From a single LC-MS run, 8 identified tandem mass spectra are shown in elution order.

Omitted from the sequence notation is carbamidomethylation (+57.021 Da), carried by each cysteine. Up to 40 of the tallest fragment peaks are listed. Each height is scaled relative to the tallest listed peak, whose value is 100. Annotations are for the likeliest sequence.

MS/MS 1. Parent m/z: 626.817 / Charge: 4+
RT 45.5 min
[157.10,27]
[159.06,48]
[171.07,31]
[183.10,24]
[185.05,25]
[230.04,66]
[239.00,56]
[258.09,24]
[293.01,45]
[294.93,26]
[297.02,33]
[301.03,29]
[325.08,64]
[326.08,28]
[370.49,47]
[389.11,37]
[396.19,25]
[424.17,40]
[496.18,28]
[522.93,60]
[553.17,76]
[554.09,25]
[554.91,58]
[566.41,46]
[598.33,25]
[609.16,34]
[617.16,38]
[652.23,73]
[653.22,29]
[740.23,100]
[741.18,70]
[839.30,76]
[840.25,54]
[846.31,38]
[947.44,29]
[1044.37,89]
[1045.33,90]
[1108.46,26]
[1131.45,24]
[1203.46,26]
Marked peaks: y1-18 at 157.10, b2 at 159.06, b7^2 at 370.49, b5-17 at 496.18, y16^3 at 522.93, y10^2 at 554.91, y11^2 or a6 at 598.33, y5 at 617.16, b7 at 740.23, b8 at 839.30, y21^2 at 1045.33, y10 at 1108.46
Best hit: TGEKPINVVGGDAASPTGHVGHTM[Oxidation]R
Match confidence: strong, 90%
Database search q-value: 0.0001

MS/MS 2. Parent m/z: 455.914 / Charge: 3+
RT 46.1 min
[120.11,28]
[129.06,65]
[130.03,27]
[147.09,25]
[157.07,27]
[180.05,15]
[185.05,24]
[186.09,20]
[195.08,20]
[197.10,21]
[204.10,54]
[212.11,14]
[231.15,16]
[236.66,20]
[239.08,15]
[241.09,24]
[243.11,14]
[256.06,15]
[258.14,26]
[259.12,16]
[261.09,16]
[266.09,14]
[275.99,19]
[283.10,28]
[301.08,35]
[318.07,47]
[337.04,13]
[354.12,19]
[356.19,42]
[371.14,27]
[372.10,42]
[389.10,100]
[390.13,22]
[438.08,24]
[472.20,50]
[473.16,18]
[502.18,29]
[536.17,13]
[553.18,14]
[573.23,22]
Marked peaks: immonium F at 120.11, y1-18 at 129.06, y1 at 147.09, b3^2 or y4^2 at 195.08, y2 at 204.10, b2 at 275.99, y3-17 at 301.08, y3 at 318.07, b3-18 or y4-18 at 371.14, b3-17 or y4-17 at 372.10, y4 at 389.10, y4 isotope at 390.13, y5 at 502.18, b4 at 536.17, y6 at 573.23
Best hit: KFLM[Oxidation]QEAIANGK
Match confidence: very strong, 99%
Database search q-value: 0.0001

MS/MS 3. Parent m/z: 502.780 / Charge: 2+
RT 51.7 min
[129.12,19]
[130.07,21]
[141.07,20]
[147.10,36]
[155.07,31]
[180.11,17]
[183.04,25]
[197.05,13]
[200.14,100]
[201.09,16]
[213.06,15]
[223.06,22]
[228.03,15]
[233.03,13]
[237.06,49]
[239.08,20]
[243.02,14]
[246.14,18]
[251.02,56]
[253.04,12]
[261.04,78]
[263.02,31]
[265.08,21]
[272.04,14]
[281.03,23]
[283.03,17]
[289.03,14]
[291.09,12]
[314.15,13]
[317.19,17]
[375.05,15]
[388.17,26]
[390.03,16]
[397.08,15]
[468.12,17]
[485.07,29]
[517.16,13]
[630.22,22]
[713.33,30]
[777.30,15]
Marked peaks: y1-18 at 129.12, y1-17 at 130.07, y1 at 147.10, a2 at 200.14, b2 at 228.03, y2 at 246.14, y3 at 317.19, b3 at 375.05, y4 at 388.17, y5 at 517.16, y6 at 630.22, y7 at 777.30
Best hit: NIM[Oxidation]LEAAVK
Match confidence: very strong, 99%
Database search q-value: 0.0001

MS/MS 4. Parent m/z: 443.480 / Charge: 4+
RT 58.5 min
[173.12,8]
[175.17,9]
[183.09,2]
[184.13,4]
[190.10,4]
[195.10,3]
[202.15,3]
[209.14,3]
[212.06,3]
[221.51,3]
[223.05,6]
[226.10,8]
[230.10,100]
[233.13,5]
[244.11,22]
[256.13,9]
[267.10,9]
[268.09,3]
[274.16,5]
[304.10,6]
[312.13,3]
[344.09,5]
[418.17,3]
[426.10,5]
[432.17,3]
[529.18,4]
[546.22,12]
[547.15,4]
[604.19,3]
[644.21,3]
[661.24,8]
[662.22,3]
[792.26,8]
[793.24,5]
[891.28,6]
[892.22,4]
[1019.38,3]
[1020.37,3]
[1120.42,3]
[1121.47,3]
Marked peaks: y1 at 175.17, a2 at 267.10, y2 at 304.10, y3 at 432.17, y4-17 at 529.18, y4 at 546.22, y4 isotope at 547.15, b10-18^2 at 604.19, y5-17 at 644.21, y5 at 661.24, y5 isotope at 662.22, y6 at 792.26, y6 isotope at 793.24, y7 at 891.28, y7 isotope at 892.22, y8 at 1019.38, y9 at 1120.42, y9 isotope at 1121.47
Best hit: FFIDKTQVMDNKER
Match confidence: very strong, 99%
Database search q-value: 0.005

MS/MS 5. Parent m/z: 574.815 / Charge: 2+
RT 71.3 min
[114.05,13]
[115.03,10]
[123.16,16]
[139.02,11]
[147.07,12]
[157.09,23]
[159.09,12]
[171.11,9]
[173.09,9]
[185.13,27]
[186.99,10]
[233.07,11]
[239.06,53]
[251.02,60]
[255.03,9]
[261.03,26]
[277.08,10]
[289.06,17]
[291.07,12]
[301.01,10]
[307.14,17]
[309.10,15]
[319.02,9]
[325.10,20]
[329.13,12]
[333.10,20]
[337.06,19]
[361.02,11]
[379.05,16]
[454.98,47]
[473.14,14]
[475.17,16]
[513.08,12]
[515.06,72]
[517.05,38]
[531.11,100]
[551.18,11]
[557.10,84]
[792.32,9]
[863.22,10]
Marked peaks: y1 at 147.07, a2 at 157.09, immonium W at 159.09, b2 at 185.13, a4 at 329.13, y2 at 333.10, y4 at 551.18, y6 at 792.32, y7 at 863.22
Best hit: IATAIQSMWK
Match confidence: strong, 90%
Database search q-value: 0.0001

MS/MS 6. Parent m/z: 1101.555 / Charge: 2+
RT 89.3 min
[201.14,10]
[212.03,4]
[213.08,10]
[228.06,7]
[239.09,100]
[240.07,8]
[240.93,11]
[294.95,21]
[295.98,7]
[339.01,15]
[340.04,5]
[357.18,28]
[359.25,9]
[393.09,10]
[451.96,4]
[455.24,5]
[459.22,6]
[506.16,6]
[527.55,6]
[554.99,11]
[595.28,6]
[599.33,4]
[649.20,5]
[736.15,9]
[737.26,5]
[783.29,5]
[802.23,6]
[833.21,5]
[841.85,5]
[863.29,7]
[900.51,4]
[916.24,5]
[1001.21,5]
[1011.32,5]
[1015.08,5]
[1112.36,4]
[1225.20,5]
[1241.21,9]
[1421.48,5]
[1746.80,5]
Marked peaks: a2 at 201.14, b2-17 at 212.03, y2-18 at 228.06, b3-18 at 339.01, b3 at 357.18, y3 at 393.09, y4 at 506.16, y6 at 736.15, y6 isotope at 737.26, y13 at 1421.48, y16 at 1746.80
Best hit: EVQVPDIGGDEVEVTEIM[Oxidation]VK
Match confidence: strong, 90%
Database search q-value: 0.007

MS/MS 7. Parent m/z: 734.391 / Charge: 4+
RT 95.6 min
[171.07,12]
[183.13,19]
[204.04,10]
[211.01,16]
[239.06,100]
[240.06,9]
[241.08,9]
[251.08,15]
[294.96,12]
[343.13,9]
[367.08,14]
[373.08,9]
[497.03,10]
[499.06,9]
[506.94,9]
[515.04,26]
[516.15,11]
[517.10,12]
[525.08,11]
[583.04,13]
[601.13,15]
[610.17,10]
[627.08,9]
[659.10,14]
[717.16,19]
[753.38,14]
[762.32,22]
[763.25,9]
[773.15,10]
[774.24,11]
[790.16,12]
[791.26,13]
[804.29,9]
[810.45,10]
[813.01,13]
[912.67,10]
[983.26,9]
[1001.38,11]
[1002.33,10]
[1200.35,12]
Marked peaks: y2 at 204.04, y3 at 367.08, b4 at 499.06, b5-17 at 610.17, b5 at 627.08, y13^2 or a6 at 762.32, b6-17 at 773.15, b6 at 790.16, y7 at 804.29, b17^2 at 1001.38
Best hit: QPICQYPLIVVTPILHEEHNSVYGK
Match confidence: strong, 90%
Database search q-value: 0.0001

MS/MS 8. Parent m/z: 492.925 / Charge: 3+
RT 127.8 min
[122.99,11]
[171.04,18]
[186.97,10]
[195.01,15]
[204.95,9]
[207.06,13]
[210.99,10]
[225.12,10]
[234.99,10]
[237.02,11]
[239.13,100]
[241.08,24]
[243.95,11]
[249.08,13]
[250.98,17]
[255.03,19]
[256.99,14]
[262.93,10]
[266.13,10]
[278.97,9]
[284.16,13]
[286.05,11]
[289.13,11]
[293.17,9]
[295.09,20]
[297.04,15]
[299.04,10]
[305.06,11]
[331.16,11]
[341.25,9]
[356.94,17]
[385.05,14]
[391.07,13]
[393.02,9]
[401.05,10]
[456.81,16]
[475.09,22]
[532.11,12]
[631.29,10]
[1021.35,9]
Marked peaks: b2 at 171.04, y2-18 at 266.13, y2 at 284.16, b3 or b6^2 at 286.05, y8^3 at 341.25, b4 at 356.94, y3 at 385.05, y4 at 532.11, y5 at 631.29, y8 at 1021.35
Best hit: LGDAVDFQVFTHK
Match confidence: strong, 90%
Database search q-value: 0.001

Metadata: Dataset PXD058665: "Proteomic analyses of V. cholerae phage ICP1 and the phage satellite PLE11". Species listed for the study: Vibrio cholerae O1 biovar El Tor str. N16961 and Vibrio phage ICP1_2006_E. Sample conditions: strain: ICP1_2006_Dha_E deltaCRISPR deltacas2-3; material: purified ICP1 virions; genotype: PLE-negative host; treatment: infection with ICP1_2006_Dha_E deltaCRISPR deltacas2-3 at MOI 2.5. For digestion, trypsin was used. The spectra come from Orbitrap Fusion Lumos, and fragmentation was by HCD. Fragment m/z values are accurate only to about 0.5.